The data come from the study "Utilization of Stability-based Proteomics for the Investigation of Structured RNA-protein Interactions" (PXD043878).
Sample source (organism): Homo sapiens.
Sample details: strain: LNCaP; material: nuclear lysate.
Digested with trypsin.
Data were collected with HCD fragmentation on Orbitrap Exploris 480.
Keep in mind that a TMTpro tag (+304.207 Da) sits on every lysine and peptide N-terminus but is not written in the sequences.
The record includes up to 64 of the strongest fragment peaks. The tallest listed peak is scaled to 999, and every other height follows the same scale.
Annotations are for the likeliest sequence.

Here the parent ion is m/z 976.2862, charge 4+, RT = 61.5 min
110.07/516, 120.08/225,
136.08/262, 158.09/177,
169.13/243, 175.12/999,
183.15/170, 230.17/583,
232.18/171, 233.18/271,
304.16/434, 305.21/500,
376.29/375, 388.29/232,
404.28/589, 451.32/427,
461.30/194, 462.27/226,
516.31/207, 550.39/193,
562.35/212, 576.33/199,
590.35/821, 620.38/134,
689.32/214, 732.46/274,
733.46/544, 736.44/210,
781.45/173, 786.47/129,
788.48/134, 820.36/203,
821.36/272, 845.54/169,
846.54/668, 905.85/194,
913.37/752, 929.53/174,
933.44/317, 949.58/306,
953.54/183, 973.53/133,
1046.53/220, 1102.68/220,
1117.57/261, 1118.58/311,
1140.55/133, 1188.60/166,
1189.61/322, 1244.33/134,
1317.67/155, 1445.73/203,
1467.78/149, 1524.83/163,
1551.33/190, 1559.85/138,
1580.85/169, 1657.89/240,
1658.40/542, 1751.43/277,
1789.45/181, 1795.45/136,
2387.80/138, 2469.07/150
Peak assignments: 175.12 y(1) +R | 304.16 y(2) +E | 689.32 y(5) +QQE | 820.36 y(6) +M | 933.44 y(7) +L | 1046.53 y(8) +L | 1117.57 y(9) +A | 1188.60 y(10) +A | 404.28 b(1) +V | 461.30 b(2) +G | 590.35 b(3) +E | 786.47 b(5) +PV | 158.09 y(1)-NH3 | 376.29 a(1) | 562.35 a(3) | 305.21 whole tag | 1118.58 y(9) 13C
Top hit: VGEPVALSEEERLKLAQQQAALLMQQEER (0.90)
Molecular formula: C156[13C]14H287N43[15N]4O54S | Matched intensity: 34% | Backbone bonds with an ion: 12 of 28 | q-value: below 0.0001 | Protein match: Splicing factor 3B subunit 2 (SF3B2, Q13435) | Organism: Homo sapiens | Observed mass: 3901.116 Da